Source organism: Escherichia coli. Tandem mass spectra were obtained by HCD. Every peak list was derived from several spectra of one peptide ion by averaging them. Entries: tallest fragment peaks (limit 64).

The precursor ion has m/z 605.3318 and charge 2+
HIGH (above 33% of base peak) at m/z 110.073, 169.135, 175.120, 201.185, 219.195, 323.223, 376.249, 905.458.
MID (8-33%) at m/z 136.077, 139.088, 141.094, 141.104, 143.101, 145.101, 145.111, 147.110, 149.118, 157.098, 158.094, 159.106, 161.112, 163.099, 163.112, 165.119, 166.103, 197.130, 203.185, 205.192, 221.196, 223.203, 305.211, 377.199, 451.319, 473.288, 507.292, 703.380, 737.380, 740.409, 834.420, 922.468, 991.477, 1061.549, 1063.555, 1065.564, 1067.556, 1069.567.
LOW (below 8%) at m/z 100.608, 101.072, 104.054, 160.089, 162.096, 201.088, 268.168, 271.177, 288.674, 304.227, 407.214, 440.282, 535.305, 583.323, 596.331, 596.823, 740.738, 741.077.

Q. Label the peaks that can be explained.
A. 175.120 (y1 +R), 473.288 (y4 +QGL), 703.380 (y6 +TE), 834.420 (y7 +M), 376.249 (b1 +(itraq8)-A), 507.292 (b2 +M), 737.380 (b4 +TE), 922.468 (b6 +QG), 158.094 (y1-NH3), 271.177 (y2-NH3), 596.331 (precursor-H2O(2+)), 596.823 (precursor-NH3(2+)), 101.072 (immonium Q), 104.054 (immonium M), 305.211 (intact tag)

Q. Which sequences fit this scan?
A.
#1 (itraq8)-AMTEQGLR (confidence 99%)

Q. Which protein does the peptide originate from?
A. DNA repair protein RadA (radA, P24554), residues 271 to 278.